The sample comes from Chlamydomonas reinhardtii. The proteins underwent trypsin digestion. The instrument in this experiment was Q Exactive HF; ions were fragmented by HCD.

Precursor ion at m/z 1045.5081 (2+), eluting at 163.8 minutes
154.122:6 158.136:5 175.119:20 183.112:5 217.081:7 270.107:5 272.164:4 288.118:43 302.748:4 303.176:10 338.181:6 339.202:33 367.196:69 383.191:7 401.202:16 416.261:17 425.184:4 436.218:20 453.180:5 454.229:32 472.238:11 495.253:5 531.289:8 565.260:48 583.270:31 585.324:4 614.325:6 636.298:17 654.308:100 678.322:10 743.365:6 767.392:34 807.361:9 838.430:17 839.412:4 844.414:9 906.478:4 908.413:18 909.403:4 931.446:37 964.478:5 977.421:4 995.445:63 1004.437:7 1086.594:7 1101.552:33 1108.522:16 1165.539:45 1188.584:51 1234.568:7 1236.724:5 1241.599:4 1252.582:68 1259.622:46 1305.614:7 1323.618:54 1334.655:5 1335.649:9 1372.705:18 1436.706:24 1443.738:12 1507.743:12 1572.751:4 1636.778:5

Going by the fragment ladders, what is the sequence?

A precursor at m/z 1045.5081 with charge 2+ means a neutral mass of 2089.002 Da.

Beginning at water plus a proton (19.018), read the y ions from the C-terminus:
y1 175.119: +156.101 = R
y2 303.176: +128.057 = Q
y3 416.261: +113.085 = L/I
y4 531.289: +115.028 = D
y5 678.322: +147.033 = M(+15.99)
y6 807.361: +129.039 = E
y7 908.413: +101.052 = T
y8 995.445: +87.032 = S
y9 1108.522: +113.077 = L/I
y10 1165.539: +57.017 = G
y11 1252.582: +87.043 = S
y12 1323.618: +71.036 = A
y13 1436.706: +113.088 = L/I
y14 1507.743: +71.037 = A
y15 1636.778: +129.035 = E
Delta (MH+ - last y): 453.23 = a gap of unknown composition

The b ladder begins at 1.007 (a proton) and is read from the N-terminus:
b ion 367.196: +366.189 = a gap of unknown composition
b ion 454.229: +87.033 = S
b ion 583.270: +129.041 = E
b ion 654.308: +71.038 = A
b ion 767.392: +113.084 = L/I
b ion 838.430: +71.038 = A

The steps fix [366.189]SEALASGLSTEM[Oxidation]DLQR, where a mass stands for residues that they leave open. L stands for leucine or isoleucine, which have the same mass.

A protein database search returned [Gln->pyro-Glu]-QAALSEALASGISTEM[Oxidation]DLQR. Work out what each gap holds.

[Gln->pyro-Glu]-QAAL accounts for the 366.189 gap (calc. 366.190).
Total: 2089.000 Da calculated, 2089.002 Da from the precursor.

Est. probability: 99%
Annotated peaks:
  654.308 b7
  367.196 b4
  1252.582 y11
  995.445 y8
  1323.618 y12
  1188.584 y11-64
  565.260 b6-18
  1259.622 y12-64
  1165.539 y10
  288.118 SEA internal
  931.446 y8-64
  767.392 b8
  339.202 a4
  1101.552 y10-64
  454.229 b5
  583.270 b6
  1436.706 y13
  436.218 b5-18
  175.119 y1
  1372.705 y13-64
  908.413 y7
  416.261 y3
  636.298 b7-18
  838.430 b9
  401.202 ALSE internal
  1108.522 y9
  1507.743 y14
  1443.738 y14-64
  678.322 y5
  303.176 y2
  807.361 y6
  844.414 y7-64
  531.289 y4
  217.081 SE internal
  1305.614 y12-18
  1234.568 y11-18
  614.325 y5-64
  743.365 y6-64
  270.107 SEA-18 internal
  1636.778 y15
  964.478 b11-18